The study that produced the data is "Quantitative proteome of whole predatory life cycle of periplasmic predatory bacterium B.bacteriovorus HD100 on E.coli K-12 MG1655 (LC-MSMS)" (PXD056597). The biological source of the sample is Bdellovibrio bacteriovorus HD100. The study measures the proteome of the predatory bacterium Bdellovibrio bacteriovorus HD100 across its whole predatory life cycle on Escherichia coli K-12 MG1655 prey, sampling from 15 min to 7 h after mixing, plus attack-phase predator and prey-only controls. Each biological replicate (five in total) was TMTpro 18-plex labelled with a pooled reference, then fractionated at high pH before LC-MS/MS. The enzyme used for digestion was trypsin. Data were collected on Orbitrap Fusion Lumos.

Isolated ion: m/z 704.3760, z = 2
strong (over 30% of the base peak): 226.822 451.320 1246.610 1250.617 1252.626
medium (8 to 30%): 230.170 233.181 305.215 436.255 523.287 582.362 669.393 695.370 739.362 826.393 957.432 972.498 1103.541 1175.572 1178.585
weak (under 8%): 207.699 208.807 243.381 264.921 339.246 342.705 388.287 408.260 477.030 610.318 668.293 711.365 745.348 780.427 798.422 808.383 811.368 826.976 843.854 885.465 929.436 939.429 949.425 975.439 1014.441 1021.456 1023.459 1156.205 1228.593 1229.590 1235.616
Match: [+304.2071]-MSSESMK[+304.2071] [99%]
Chemical formula: C46[13C]14H104N10[15N]4O19S2; Mass error: -1.4 ppm; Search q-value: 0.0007; Source protein: Methyl accepting chemotaxis protein (tsr, Q6MMZ7); Protein positions: 153-159; Taxon: Bdellovibrio bacteriovorus; Observed mass: 1406.737 Da; Order not shown by the fragments: none
Fragment matches: 451.320: y1; 582.362: y2; 669.393: y3; 885.465: y5; 972.498: y6; 436.255: b1; 523.287: b2; 610.318: b3; 739.362: b4; 826.393: b5; 957.432: b6; 780.427: y4-H2O; 808.383: b5-H2O; 939.429: b6-H2O; 408.260: a1; 711.365: a4; 929.436: a6; 695.370: parent-H2O²⁺; 305.215: tag ion